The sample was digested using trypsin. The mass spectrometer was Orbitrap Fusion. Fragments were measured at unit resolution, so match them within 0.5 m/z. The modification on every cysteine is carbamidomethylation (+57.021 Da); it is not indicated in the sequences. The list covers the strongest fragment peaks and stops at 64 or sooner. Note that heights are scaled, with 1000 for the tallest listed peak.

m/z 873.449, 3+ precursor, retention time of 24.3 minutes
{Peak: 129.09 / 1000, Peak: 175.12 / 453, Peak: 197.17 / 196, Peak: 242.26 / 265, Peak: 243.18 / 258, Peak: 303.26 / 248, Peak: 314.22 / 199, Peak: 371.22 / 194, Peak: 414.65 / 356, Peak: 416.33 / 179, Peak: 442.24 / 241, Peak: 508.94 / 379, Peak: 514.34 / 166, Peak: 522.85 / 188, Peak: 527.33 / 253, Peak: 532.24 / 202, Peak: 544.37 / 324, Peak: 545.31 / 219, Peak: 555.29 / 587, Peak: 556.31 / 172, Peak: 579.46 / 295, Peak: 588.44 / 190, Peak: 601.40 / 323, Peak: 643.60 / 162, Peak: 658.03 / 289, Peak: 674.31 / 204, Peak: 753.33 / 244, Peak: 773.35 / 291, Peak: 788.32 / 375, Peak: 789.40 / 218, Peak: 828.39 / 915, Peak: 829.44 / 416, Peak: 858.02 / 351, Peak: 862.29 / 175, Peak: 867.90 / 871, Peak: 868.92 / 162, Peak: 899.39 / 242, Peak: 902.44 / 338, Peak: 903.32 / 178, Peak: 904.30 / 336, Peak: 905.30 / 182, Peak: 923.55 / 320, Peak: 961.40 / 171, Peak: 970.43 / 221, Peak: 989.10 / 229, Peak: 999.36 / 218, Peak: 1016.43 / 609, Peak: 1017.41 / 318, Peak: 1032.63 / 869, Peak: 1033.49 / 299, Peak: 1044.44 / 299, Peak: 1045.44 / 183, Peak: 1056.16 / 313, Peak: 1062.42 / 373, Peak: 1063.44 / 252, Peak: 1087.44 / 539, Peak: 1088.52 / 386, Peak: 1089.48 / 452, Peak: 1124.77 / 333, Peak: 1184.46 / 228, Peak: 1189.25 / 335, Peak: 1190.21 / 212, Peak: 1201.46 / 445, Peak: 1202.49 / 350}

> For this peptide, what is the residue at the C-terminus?
The residue is arginine (R).

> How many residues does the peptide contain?
Its length is 23 residues.

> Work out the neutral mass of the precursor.
Neutral mass: 2617.325 Da; formula: (m/z − 1.00728) × 3.

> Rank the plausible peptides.
KLEAISMMGTLELNANNNEEIKR (near certain)

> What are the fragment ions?
175.12 = y1; 303.26 = y2; 416.33 = y3; 674.31 = y5; 788.32 = y6; 902.44 = y7; 1016.43 = y8; 1087.44 = y9; 544.37 = y9++; 1201.46 = y10; 601.40 = y10++; 658.03 = y11++; 858.02 = y15++; 923.55 = y16++; 989.10 = y17++; 1032.63 = y18++; 1089.48 = y19++; 1124.77 = y20++; 1189.25 = y21++; 371.22 = b3; 442.24 = b4; 555.29 = b5; 773.35 = b7; 904.30 = b8; 961.40 = b9; 1062.42 = b10; 588.44 = b11++; 999.36 = y8-NH3; 1184.46 = y10-NH3; 1044.44 = b10-H2O; 579.46 = b11-H2O++; 527.33 = y4-H2O or a5; 556.31 = b5 M+1; 789.40 = y6 M+1; 903.32 = y7 M+1; 905.30 = b8 M+1; 1017.41 = y8 M+1; 1063.44 = b10 M+1; 1088.52 = y9 M+1; 1202.49 = y10 M+1

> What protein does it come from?
Integrator complex subunit 8 (IntS8, A1ZAK1, Drosophila melanogaster), residues 965 to 987.

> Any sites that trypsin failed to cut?
2 (after K1 and K22).